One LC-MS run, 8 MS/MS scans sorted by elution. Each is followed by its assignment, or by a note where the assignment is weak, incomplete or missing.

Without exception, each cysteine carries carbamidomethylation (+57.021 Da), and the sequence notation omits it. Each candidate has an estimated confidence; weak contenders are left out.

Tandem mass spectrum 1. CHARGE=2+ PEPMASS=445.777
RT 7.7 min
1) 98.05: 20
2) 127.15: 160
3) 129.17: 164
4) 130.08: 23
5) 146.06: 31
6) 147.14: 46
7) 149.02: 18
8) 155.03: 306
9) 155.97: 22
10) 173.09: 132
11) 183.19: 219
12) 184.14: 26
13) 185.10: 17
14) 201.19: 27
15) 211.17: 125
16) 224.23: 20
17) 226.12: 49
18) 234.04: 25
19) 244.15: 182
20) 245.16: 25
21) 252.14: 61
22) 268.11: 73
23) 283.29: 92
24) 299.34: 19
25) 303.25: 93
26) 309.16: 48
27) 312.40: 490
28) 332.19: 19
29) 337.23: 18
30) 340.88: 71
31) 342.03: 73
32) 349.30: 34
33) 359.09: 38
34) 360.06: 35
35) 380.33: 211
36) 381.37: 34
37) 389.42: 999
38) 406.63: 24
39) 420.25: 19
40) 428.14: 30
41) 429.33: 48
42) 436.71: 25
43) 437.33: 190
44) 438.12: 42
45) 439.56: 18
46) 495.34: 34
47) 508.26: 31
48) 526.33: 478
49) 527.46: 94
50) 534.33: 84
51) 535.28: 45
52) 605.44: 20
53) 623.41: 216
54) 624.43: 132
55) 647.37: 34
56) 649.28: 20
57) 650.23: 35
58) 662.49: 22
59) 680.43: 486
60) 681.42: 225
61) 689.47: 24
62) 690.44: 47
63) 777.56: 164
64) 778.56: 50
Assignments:
* 147.14 = y1 +K
* 244.15 = y2 +P
* 429.33 = y4 +GK
* 526.33 = y5 +P
* 623.41 = y6 +P
* 312.40 = y6(2+)
* 680.43 = y7 +G
* 340.88 = y7(2+)
* 777.56 = y8 +P
* 389.42 = y8(2+)
* 211.17 = b2 +LP
* 268.11 = b3 +G
* 647.37 = b7
* 129.17 = y1-H2O
* 226.12 = y2-H2O
* 605.44 = y6-H2O
* 183.19 = a2
* 527.46 = y5 iso1
* 681.42 = y7 iso1
* 778.56 = y8 iso1
Proposed peptide: LPGPPGKPK
Est. probability: 99%
Alternatives: none

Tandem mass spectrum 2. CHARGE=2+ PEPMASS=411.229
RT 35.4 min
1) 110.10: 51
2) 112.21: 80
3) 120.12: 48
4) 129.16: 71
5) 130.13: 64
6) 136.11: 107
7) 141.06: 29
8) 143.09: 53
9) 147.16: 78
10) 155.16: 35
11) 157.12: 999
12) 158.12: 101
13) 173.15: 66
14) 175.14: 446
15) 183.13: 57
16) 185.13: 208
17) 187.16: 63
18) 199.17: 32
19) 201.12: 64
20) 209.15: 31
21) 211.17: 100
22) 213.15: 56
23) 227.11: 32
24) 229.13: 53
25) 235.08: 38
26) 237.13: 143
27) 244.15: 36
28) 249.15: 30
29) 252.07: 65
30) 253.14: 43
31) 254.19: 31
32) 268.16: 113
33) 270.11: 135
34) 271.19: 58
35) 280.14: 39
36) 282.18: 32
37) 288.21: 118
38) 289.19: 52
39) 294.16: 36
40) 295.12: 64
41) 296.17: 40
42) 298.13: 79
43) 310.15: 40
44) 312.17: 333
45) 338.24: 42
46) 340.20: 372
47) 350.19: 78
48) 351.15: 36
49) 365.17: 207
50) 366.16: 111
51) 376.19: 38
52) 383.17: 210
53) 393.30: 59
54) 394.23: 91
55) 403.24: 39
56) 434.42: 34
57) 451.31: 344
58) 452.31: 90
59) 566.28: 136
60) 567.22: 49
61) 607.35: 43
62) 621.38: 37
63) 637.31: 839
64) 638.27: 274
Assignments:
* 175.14 = y1 +R
* 288.21 = y2 +I
* 451.31 = y3 +Y
* 566.28 = y4 +D
* 637.31 = y5 +A
* 185.13 = b2 +AL
* 270.11 = y2-H2O
* 157.12 = a2 or y1-H2O
* 136.11 = imm. Y
* 452.31 = y3 iso1
* 567.22 = y4 iso1
* 638.27 = y5 iso1
Proposed peptide: ALADYIR
Est. probability: 50%
Alternatives: AIADYLR, 50%
The sequence fits with Ile and with Leu.

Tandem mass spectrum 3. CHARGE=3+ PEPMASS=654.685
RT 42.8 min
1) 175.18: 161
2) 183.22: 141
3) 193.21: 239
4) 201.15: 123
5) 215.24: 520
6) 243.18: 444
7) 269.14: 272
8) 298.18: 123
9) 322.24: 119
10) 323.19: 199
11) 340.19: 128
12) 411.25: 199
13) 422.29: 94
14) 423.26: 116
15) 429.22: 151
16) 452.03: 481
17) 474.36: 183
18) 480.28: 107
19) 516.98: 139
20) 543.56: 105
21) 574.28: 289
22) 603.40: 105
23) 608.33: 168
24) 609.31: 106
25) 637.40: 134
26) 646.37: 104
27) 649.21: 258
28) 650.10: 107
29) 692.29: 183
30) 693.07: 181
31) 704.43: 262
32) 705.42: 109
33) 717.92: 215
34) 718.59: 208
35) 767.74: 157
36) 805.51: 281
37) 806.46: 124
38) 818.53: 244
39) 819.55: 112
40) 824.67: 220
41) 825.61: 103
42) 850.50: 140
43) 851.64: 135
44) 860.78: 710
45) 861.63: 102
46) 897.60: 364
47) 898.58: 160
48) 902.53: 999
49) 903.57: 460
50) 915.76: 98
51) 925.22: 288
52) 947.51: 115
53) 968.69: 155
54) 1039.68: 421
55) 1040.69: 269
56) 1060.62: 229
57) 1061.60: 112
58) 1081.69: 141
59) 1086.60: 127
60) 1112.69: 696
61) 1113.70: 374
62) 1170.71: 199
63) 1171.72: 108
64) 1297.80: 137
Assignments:
* 175.18 = y1 +R
* 193.21 = y3(2+) +IP
* 947.51 = y8
* 474.36 = y8(2+)
* 1060.62 = y9 +L
* 767.74 = y13(2+)
* 925.22 = y16(2+) +ADE
* 429.22 = b4
* 215.24 = b4(2+)
* 902.53 = b8
* 452.03 = b8(2+)
* 1086.60 = b10 +LA
* 608.33 = b11(2+) +E
* 411.25 = b4-H2O
* 903.57 = b8 iso1
* 1061.60 = y9 iso1
Proposed peptide: IADEGRLFLAEFQSIPR
Est. probability: 25%
Alternatives: none

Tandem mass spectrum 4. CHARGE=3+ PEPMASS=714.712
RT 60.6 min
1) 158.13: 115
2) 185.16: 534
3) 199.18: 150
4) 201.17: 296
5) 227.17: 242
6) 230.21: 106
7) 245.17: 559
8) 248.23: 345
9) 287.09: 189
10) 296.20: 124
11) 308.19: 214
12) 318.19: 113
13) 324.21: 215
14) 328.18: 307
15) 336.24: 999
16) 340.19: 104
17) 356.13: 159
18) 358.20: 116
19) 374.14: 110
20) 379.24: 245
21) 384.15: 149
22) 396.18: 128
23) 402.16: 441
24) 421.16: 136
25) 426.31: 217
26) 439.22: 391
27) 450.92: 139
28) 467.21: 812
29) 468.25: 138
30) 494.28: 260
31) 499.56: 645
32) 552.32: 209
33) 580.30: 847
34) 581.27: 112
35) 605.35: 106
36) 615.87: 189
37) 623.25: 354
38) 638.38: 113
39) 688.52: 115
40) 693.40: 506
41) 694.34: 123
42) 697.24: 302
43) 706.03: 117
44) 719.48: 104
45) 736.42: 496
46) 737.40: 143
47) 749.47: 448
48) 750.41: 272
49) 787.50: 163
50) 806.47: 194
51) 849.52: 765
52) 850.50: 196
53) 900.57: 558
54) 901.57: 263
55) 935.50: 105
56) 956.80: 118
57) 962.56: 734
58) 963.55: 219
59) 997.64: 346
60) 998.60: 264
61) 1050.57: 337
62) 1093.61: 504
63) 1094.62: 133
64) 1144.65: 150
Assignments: nothing assigned
Proposed peptide: none found

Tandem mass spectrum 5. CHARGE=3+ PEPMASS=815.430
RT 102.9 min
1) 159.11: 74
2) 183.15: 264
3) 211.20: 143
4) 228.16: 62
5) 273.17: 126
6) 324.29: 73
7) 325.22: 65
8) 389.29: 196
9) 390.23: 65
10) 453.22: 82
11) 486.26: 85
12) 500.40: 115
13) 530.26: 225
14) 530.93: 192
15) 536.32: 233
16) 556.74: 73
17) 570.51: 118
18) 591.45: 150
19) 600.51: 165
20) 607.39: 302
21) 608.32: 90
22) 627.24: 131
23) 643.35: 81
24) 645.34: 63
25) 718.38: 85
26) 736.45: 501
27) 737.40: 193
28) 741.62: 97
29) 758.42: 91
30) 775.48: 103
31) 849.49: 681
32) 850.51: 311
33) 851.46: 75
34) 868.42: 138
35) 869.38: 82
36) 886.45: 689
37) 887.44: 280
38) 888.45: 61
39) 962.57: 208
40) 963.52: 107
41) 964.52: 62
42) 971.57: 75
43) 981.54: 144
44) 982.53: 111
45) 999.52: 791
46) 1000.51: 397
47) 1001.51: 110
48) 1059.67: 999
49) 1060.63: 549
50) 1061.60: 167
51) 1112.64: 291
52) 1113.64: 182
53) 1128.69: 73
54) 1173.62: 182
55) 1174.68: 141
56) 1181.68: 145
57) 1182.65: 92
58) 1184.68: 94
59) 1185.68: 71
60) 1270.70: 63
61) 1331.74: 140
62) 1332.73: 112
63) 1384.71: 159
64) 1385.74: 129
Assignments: nothing assigned
Proposed peptide: no confident match

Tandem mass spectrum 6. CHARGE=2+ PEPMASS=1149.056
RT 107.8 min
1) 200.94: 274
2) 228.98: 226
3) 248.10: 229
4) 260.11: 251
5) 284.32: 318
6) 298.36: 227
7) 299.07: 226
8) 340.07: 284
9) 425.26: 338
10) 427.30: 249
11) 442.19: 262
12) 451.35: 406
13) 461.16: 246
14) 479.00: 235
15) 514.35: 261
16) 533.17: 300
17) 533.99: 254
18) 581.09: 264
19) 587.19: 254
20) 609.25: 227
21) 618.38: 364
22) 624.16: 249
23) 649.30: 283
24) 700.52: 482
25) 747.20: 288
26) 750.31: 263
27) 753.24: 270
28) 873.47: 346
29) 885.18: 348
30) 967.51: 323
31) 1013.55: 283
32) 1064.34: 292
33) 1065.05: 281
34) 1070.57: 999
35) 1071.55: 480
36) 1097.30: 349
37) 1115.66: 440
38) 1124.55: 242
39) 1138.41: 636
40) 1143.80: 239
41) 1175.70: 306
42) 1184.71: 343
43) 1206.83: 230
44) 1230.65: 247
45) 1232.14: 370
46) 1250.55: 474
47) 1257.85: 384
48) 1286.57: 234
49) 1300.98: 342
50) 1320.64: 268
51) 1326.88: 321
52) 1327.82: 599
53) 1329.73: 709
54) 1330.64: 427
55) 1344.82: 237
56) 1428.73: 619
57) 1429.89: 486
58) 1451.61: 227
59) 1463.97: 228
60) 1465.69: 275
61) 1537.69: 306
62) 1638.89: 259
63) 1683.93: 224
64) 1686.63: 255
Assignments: nothing assigned
Proposed peptide: unknown

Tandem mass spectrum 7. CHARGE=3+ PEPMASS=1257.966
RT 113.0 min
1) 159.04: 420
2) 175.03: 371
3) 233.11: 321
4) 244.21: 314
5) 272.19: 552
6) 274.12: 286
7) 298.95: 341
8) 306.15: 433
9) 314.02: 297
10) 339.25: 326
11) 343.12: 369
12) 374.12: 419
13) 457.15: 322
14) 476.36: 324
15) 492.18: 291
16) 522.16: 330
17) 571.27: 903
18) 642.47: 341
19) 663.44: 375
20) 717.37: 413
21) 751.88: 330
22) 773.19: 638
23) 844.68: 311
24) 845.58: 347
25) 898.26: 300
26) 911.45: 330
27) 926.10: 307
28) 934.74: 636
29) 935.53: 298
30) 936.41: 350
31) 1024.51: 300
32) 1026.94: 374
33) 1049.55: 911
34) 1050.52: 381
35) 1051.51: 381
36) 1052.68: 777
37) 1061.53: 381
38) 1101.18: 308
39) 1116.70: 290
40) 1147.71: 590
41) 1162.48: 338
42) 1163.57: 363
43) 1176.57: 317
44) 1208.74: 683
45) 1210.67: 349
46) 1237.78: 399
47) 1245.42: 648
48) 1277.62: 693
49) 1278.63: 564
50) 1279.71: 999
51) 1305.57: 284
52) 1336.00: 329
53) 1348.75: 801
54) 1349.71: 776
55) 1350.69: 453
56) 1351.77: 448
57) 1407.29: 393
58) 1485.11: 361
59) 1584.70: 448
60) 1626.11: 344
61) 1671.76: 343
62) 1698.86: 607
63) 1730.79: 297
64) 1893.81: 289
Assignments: nothing assigned
Proposed peptide: unassigned

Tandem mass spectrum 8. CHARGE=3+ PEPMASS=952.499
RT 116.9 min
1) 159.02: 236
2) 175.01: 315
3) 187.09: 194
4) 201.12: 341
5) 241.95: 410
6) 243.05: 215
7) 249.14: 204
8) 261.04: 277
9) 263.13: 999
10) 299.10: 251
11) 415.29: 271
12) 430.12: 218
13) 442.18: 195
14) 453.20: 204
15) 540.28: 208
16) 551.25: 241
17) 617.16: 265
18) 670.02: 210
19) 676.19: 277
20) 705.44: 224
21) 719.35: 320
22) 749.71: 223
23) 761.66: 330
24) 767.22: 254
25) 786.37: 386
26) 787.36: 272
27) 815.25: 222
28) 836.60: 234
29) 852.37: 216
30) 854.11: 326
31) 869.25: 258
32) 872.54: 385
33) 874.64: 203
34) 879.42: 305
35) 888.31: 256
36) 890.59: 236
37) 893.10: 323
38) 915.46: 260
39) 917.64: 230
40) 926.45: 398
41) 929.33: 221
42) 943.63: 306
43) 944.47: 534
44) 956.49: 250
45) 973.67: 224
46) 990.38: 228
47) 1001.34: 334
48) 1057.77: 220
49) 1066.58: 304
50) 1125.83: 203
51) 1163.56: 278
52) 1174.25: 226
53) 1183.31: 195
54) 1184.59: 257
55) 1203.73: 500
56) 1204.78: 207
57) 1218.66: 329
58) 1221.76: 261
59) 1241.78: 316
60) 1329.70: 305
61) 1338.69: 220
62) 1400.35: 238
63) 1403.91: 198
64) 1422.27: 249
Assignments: nothing assigned
Proposed peptide: unassigned

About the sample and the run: organism=Homo sapiens. Recorded for this sample: material: skeletal muscle biopsy; clinical group: healthy (no neuromuscular disorder); extract: whole tissue protein lysate, tryptic digest. The enzyme used for digestion was trypsin. Mass spectrometer Orbitrap Fusion Lumos, fragmentation HCD. MS2 resolution: low (0.5 m/z tolerance).